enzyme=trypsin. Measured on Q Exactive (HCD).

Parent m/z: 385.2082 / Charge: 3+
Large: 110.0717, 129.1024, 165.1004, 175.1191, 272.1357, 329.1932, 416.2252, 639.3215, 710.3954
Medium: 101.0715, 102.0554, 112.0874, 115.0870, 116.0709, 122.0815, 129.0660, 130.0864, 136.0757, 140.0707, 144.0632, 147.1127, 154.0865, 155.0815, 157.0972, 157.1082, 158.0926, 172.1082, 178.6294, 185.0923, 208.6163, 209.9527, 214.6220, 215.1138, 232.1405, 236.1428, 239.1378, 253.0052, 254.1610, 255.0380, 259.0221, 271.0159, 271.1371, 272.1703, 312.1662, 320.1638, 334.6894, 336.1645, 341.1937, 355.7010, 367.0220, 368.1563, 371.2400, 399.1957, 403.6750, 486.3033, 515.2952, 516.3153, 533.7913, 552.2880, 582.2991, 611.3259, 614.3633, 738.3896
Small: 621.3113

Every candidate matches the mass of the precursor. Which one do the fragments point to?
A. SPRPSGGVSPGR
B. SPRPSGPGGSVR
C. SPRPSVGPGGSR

A fits best. In terms of matched b and y ions, the counts are 14 for A, 5 for B and 4 for C.

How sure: very strong
Explained peaks: immonium R-NH3 112.0874, int(PG) 155.0815, a2 157.0972, y1-H2O 157.1082, y1-NH3 158.0926, y3++ 165.1004, y1 175.1191, b2 185.0923, y4++ 208.6163, y2-NH3 215.1138, y2 232.1405, int(PR) 254.1610, y3-NH3 312.1662, b7++ 320.1638, y3 329.1932, b3 341.1937, y4-NH3 399.1957, y4 416.2252, y5 515.2952, y11++ 533.7913, int(PRPSGG) 552.2880, b6 582.2991, y7-H2O 611.3259, b7-H2O 621.3113, b7 639.3215, a8 710.3954, b8 738.3896